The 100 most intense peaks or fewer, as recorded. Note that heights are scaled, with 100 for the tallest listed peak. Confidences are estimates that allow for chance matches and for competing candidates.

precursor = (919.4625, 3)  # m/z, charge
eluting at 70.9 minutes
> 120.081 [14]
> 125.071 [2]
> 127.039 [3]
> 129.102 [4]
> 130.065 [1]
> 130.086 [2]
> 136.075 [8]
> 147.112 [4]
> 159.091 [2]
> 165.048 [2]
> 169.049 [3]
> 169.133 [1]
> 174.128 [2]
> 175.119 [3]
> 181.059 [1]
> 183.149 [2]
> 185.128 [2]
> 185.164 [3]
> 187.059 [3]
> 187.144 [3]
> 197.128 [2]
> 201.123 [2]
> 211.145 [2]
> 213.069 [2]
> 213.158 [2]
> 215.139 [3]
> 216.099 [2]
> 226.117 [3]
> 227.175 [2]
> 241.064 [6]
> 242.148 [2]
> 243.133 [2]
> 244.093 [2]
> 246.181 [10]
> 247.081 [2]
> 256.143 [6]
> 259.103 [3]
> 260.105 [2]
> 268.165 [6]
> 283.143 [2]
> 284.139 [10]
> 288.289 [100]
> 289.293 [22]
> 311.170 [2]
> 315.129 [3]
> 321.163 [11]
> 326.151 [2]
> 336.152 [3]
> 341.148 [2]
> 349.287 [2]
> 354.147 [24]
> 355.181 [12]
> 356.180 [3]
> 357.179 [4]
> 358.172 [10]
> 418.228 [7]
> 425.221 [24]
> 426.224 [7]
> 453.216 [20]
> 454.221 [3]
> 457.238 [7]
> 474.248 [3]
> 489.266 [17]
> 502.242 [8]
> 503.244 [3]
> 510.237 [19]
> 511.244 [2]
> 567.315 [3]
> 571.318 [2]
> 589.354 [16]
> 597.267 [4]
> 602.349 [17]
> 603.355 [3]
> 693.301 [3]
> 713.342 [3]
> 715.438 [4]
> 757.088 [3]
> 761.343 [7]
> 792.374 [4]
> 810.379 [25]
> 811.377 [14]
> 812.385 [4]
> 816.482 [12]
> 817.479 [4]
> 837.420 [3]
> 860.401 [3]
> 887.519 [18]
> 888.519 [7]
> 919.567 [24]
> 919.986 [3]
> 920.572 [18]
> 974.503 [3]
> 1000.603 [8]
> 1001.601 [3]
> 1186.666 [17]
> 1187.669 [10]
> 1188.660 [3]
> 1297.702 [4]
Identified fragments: 147.112 -> y1; 246.181 -> y2; 418.228 -> y4; 489.266 -> y5; 602.349 -> y6; 715.438 -> y7; 816.482 -> y8; 887.519 -> y9; 1000.603 -> y10; 1186.666 -> y12; 241.064 -> b2; 354.147 -> b3; 453.216 -> b4; 510.237 -> b5; 597.267 -> b6; 810.379 -> b8; 129.102 -> y1-18; 130.086 -> y1-17; 1297.702 -> y13-17; 693.301 -> b7-18; 792.374 -> b8-18; 213.069 -> a2; 326.151 -> a3; 425.221 -> a4; 169.133 -> int. VP-28; 183.149 -> int. PL-28; 185.128 -> int. IA; 185.164 -> int. LV-28; 187.144 -> int. TI-28; 197.128 -> int. VP; 211.145 -> int. PL; 213.158 -> int. LV; 215.139 -> int. TI; 227.175 -> int. IL; 242.148 -> int. LAG; 243.133 -> int. EI; 244.093 -> int. AGD; 256.143 -> int. PW-28; 259.103 -> int. GSN; 260.105 -> int. MQ; 284.139 -> int. PW; 311.170 -> int. NVP; 315.129 -> int. QGE; 357.179 -> int. LAGD; 358.172 -> int. VGSN; 502.242 -> int. PWAF; 761.343 -> int. PWAFMQ; 120.081 -> F immonium; 159.091 -> W immonium; 426.224 -> a4 isotope; 454.221 -> b4 isotope; 503.244 -> int. PWAF isotope; 511.244 -> b5 isotope; 603.355 -> y6 isotope; 811.377 -> b8 isotope; 812.385 -> b8 2nd isotope; 817.479 -> y8 isotope; 888.519 -> y9 isotope; 1001.601 -> y10 isotope; 1187.669 -> y12 isotope
Leading candidate: C[Pyro-carbamidomethyl]PLVGSNVPWAFMQGEIATILAGDVK
Assignment confidence: 75%
Neutral mass: 2755.366 Da

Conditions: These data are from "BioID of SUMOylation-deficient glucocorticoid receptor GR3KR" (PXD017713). Species of origin: Homo sapiens. Conditions of this sample: strain: Flp-In 293 T-REx; material: cells; genotype: BirA*-GR3KR SUMOylation-deficient glucocorticoid receptor (K277,293,703R), tetracycline-inducible; treatment: dexamethasone; time: 6 h; extract: Strep-Tactin biotin pull-down. The protease here was trypsin. MS instrument: LTQ Orbitrap Elite | fragmentation: HCD.